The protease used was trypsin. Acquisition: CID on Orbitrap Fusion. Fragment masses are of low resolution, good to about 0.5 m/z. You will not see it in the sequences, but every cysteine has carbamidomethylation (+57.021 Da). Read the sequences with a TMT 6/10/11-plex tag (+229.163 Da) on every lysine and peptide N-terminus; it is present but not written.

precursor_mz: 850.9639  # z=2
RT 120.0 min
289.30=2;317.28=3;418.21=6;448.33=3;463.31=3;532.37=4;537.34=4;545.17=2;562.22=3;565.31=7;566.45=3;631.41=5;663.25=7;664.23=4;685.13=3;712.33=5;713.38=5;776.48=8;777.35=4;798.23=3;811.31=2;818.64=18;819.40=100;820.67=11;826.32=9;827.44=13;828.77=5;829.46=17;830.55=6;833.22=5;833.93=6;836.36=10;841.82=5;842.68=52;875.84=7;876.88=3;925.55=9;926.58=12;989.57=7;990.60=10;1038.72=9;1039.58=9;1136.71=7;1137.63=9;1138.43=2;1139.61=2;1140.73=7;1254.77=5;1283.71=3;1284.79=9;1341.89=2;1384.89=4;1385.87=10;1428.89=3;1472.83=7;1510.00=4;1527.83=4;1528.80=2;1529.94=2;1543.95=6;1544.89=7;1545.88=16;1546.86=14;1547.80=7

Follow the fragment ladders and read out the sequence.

The precursor m/z of 850.9639 at charge 2+ translates to a neutral mass of 1699.913 Da.

Beginning at water plus a proton (19.018), read the y ions from the C-terminus:
y ion 448.33: +429.31 = unidentified residues
y ion 562.22: +113.89 = N
y ion 663.25: +101.03 = T
y ion 776.48: +113.23 = L/I
y ion 989.57: +213.09 = a gap that fits G + R, or N + V (order open)
y ion 1136.71: +147.14 = F
y ion 1283.71: +147.00 = F
y ion 1384.89: +101.18 = T
Taking the last y ion from MH+ leaves 316.03 = S with the terminal +229.16

Reading the b ions from the N-terminus, with a proton (1.007) as the start:
b1 317.28: +316.27 = S with the terminal +229.16
b2 418.21: +100.93 = T
b3 565.31: +147.10 = F
b4 712.33: +147.02 = F
b5 826.32: +113.99 = N
b6 925.55: +99.23 = V
b7 1038.72: +113.17 = L/I
b8 1139.61: +100.89 = T

That gives STFFNVLTN[gap 429.31]; these steps do not settle the rest. Any L could be I.

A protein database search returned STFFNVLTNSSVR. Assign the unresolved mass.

SSVR weighs 429.234, for the gap of 429.31.
The peptide's calculated mass is 1699.910 Da.

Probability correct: 0.99
Peak identities: 289.30 [a1], 317.28 [b1], 418.21 [b2], 448.33 [y4], 537.34 [a3], 562.22 [y5], 565.31 [b3], 566.45 [b3 isotope], 663.25 [y6], 712.33 [b4], 776.48 [y7], 777.35 [y7 isotope], 826.32 [b5], 925.55 [b6], 989.57 [y9], 1038.72 [b7], 1136.71 [y10], 1139.61 [b8], 1283.71 [y11], 1384.89 [y12]